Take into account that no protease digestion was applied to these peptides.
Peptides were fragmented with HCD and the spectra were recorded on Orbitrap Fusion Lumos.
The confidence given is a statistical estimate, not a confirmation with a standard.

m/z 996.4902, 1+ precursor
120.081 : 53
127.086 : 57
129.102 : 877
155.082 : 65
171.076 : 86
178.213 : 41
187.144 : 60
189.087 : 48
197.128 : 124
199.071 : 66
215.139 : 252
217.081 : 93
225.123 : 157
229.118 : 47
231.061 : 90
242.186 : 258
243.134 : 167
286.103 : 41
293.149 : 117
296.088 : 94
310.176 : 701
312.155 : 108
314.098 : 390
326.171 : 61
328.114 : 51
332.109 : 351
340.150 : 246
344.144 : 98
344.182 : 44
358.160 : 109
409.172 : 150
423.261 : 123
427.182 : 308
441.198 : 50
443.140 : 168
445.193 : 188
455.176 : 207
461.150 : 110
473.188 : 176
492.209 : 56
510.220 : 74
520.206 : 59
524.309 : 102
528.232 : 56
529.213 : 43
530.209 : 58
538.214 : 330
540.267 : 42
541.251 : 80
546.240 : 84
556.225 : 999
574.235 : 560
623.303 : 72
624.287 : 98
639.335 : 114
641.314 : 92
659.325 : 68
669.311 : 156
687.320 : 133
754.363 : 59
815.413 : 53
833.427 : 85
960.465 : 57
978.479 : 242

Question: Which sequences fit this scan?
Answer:
* ELDDTLKY (prob. 0.99)

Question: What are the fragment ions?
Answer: 556.225 b5-H2O; 310.176 y2; 574.235 b5; 314.098 internal DDT-H2O; 332.109 internal DDT; 242.186 internal LK; 215.139 a2; 978.479 parent-H2O; 455.176 b4-H2O; 445.193 a4; 473.188 b4; 243.134 b2; 669.311 b6-H2O; 687.320 b6; 423.261 y3; 639.335 y5; 358.160 b3; 524.309 y4; 344.144 internal LDD; 217.081 internal DT; 231.061 internal DD; 546.240 a5; 659.325 a6; 199.071 internal DT-H2O; 754.363 y6; 815.413 b7; 189.087 internal DT-CO; 229.118 internal LD